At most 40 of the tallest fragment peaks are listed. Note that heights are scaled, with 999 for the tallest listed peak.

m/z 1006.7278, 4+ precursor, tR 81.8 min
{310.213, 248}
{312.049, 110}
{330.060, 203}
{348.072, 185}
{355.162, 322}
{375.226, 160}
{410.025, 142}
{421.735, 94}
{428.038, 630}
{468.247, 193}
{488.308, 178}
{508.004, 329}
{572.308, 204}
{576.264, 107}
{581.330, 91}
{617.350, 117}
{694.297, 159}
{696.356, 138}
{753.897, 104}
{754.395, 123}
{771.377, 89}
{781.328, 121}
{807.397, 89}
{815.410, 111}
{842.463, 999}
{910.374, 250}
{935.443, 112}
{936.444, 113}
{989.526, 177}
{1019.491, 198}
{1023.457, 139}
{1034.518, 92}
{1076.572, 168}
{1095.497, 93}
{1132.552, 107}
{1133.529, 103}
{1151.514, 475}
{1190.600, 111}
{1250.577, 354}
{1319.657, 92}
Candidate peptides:
1) DTPSGHWEIAGVPVLFDWGYFSDQENSFPQELLDK	90%
Elemental formula: C186H259N43O58
Monoisotopic mass: 4022.8639 Da
Error: +4.5 ppm
Backbone bonds with an ion: 13 of 34
Matched peaks: internal PVL at 310.213, internal PQE at 355.162, y3 at 375.226, y7 2+ at 421.735, internal PQEL at 468.247, y4 at 488.308, internal PVLFD at 572.308, b11 2+ at 576.264, internal PQELL at 581.330, y5 at 617.350, internal PSGHWE at 694.297, internal PQELLD at 696.356, b7 at 781.328, y7 at 842.463, b8 at 910.374, y8 at 989.526, b9 at 1023.457, y9 at 1076.572, b11 at 1151.514, y10 at 1190.600, b12 at 1250.577, y11 at 1319.657

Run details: Sample origin: Klebsiella pneumoniae. Experimental condition: extract: phosphopeptide enrichment. Peptides were generated by digestion with trypsin. Which instrument? TripleTOF 5600.